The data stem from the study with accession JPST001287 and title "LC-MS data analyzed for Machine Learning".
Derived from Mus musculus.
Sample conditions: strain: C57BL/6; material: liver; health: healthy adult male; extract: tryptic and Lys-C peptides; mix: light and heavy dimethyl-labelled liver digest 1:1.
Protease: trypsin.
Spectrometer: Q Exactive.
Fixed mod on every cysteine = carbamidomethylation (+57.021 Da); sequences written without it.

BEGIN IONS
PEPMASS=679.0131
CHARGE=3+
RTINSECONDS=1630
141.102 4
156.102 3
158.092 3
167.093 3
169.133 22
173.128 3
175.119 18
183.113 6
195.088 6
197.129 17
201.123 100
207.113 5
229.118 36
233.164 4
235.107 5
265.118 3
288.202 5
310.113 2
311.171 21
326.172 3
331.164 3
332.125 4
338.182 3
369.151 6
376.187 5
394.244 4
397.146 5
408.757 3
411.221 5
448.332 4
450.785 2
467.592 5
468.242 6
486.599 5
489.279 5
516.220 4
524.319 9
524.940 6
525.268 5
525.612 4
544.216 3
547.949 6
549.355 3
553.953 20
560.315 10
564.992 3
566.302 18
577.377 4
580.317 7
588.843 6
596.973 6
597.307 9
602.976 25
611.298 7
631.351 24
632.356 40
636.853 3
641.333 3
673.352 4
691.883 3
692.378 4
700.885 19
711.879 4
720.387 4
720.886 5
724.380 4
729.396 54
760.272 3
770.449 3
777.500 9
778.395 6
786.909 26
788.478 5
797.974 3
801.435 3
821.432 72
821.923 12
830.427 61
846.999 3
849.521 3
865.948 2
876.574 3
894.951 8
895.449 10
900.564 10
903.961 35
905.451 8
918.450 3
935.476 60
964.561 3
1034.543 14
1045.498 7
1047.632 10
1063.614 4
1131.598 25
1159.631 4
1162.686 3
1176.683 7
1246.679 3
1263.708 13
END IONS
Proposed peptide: DLFSDGHSEFLK(+28.03)AASNLR
Probability correct: 0.90
Other possibilities: none in contention
Chemical formula: C90H139N25O29 | Calculated monoisotopic mass: 2034.0171 Da | Error: +0.2 ppm | Explained intensity: 56% | Protein match: Protein disulfide-isomerase A3 (Pdia3, P27773) | Position in protein: 162-179 | Neutral mass: 2034.017 Da | Residues whose order the peaks leave open: D1-L2, S15-N16
Identified fragments:
y1+	175.119
y2+	288.202
y4+	489.279
y5+	560.315
y6+	631.351
y7++	394.244
y8+	900.564
y8++	450.785
y9+	1047.632
y9++	524.319
y10+	1176.683
y10++	588.843
y11+	1263.708
y11++	632.356
y12++	700.885
y13++	729.396
y14++	786.909
y15++	830.427
y15+++	553.953
y16++	903.961
y16+++	602.976
b2+	229.118
b3+	376.187
y1-NH3+	158.092
y7-NH3+	770.449
y11-NH3+	1246.679
y12-H2O++	691.883
y12-NH3++	692.378
y13-H2O++	720.387
y13-NH3++	720.886
y14-NH3++	778.395
y16-H2O++	894.951
y16-NH3++	895.449
a2+	201.123
internal GH-CO	167.093
internal GH	195.088
internal FS-CO	207.113
internal FS	235.107
internal DGH	310.113
internal SDGH	397.146